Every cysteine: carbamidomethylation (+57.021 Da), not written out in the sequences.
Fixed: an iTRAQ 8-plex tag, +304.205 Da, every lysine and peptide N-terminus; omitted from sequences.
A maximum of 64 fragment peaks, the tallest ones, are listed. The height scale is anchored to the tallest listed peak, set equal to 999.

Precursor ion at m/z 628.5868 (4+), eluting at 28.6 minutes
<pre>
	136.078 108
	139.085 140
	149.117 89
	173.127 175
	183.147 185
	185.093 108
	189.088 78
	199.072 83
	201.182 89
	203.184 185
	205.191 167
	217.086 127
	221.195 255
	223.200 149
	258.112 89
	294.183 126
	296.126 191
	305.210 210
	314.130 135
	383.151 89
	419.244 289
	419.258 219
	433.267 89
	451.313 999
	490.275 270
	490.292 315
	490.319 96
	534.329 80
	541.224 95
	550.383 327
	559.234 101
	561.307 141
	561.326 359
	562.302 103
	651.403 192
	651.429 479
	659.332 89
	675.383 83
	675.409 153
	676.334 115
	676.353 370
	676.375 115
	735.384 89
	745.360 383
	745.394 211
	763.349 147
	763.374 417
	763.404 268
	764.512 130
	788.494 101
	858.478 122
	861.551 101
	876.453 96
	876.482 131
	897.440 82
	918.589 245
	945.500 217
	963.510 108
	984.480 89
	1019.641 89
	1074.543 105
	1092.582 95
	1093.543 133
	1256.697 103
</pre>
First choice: NAADSISEPSESTGPITVK (prob. 0.99)
Modified residues: only the fixed ones
Molecular formula: C93[13C]14H179N27[15N]2O39
Monoisotopic mass: 2510.3325 Da
Precursor error: -5.7 ppm
Explained intensity: 52%
From protein: Titin (TTN, A0ABI8A553)
Residues: 27906-27924
Order taken from the database: E8-S12
Labelled peaks: y1+ = 451.313, y2+ = 550.383, y3+ = 651.429, y4+ = 764.512, y5+ = 861.551, y6+ = 918.589, y7+ = 1019.641, b1+ = 419.258, b2+ = 490.292, b3+ = 561.326, b4+ = 676.353, b5+ = 763.374, b6+ = 876.482, b7+ = 963.510, b4-NH3+ = 659.332, b5-H2O+ = 745.360, b6-H2O+ = 858.478, b7-H2O+ = 945.500, b8-H2O+ = 1074.543, int. PS = 185.093, int. ST = 189.088, int. SEP = 314.130, int. PSESTG = 559.234, whole tag = 305.210

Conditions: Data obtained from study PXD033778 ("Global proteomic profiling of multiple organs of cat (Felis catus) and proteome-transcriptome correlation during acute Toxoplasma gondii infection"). Source species: Felis catus. Sample conditions: time: 7 days post-infection. The protease used was trypsin. Instrument: TripleTOF 5600.